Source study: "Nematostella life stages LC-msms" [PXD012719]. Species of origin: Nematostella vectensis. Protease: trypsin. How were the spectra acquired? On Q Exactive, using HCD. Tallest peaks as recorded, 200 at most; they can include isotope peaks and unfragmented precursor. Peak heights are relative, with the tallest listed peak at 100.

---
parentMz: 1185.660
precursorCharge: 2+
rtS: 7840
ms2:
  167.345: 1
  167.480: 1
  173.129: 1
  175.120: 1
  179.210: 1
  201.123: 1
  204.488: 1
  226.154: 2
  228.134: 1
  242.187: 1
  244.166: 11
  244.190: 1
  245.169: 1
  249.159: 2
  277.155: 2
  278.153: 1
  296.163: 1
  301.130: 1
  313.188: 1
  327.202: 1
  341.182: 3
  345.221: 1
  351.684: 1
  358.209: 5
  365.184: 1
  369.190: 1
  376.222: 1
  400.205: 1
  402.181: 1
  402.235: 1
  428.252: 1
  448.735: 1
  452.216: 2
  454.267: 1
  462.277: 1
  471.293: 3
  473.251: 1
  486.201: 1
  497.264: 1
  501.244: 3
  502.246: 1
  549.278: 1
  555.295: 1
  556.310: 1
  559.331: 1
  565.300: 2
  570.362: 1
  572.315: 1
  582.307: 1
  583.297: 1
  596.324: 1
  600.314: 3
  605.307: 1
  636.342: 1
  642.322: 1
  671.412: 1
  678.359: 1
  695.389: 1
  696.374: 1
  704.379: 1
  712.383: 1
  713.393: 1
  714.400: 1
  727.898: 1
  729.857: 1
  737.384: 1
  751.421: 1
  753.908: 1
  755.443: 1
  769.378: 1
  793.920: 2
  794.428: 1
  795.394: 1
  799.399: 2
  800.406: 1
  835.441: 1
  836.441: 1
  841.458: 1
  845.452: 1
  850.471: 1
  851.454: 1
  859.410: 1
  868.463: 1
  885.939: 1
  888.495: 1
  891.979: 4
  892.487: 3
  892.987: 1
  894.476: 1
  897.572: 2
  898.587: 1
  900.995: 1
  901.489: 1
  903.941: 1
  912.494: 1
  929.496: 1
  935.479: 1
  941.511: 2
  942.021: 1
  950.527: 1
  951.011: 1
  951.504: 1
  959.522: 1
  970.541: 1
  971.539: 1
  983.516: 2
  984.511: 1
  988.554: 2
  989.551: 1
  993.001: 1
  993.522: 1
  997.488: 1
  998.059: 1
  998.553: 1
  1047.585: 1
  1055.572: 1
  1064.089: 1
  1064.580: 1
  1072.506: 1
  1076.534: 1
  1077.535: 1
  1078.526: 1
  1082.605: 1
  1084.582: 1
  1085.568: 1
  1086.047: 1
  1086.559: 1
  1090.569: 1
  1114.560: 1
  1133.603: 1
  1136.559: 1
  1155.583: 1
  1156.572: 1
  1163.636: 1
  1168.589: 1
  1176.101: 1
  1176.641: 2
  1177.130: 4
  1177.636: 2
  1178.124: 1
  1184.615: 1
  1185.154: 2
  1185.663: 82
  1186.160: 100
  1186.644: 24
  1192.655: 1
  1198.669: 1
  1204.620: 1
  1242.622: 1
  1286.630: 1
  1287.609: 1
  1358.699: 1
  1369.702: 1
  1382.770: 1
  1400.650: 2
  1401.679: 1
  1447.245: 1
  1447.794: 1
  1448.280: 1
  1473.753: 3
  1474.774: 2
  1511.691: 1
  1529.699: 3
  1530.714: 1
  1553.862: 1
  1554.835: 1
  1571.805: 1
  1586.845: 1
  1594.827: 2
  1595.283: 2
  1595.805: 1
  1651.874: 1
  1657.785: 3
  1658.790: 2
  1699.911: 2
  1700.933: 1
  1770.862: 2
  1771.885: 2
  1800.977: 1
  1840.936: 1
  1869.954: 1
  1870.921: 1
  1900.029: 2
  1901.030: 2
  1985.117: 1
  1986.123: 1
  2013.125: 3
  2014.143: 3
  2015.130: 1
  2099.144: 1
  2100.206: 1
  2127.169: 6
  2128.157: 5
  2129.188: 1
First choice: YIVSQGAIRPLC(+57.02)DLLTVLNPK, 90%
Formula: C107H180N28O30S
Intensity explained: 70%
Cleavages seen: 11 of 20
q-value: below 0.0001
Protein match: Importin subunit alpha (NEMVEDRAFT_v1g169201, A7SD78)
Residues: 408-428
Taxon: Nematostella vectensis
Order not fixed by the main ion series: Y1-I2, S4-R9, P10-C12, P20-K21
Labelled peaks: 173.129 TV-28 internal | 201.123 TV internal | 226.154 y2-18 | 228.134 LN internal | 244.166 y2 | 245.169 y2 13C | 249.159 a2 | 277.155 b2 | 327.202 VLN internal | 341.182 y3-17 | 358.209 y3 | 376.222 b3 | 428.252 IVSQ internal | 454.267 y4-17 | 471.293 y4 | 486.201 PLC(+57.02)D internal | 570.362 y5 | 671.412 y6 | 737.384 b13^2+ | 793.920 b14^2+ | 794.428 b14^2+ 13C | 841.458 b15-18^2+ | 850.471 b15^2+ | 891.979 b16-18^2+ | 892.487 b16-18^2+ 13C | 892.987 b16-18^2+ 13C2 | 897.572 y8 | 900.995 b16^2+ | 901.489 b16^2+ 13C | 941.511 b17-18^2+ | 950.527 b17^2+ | 970.541 b9-18 | 971.539 b9-18 13C | 988.554 b9 | 989.551 b9 13C | 998.059 y18^2+ | 998.553 y18^2+ 13C | 1047.585 y19^2+ | 1055.572 b19-17^2+ | 1064.089 b19^2+ | 1176.641 precursor-18^2+ | 1177.130 precursor-17^2+ | 1177.636 precursor-17^2+ 13C | 1185.663 precursor^2+ | 1186.160 precursor^2+ 13C | 1358.699 b12 | 1382.770 y12 | 1473.753 b13 | 1586.845 b14 | 1699.911 b15 | 1800.977 b16 | 1900.029 b17 | 1901.030 b17 13C | 1985.117 a18 | 1986.123 a18 13C | 2013.125 b18 | 2014.143 b18 13C | 2015.130 b18 13C2 | 2127.169 b19 | 2128.157 b19 13C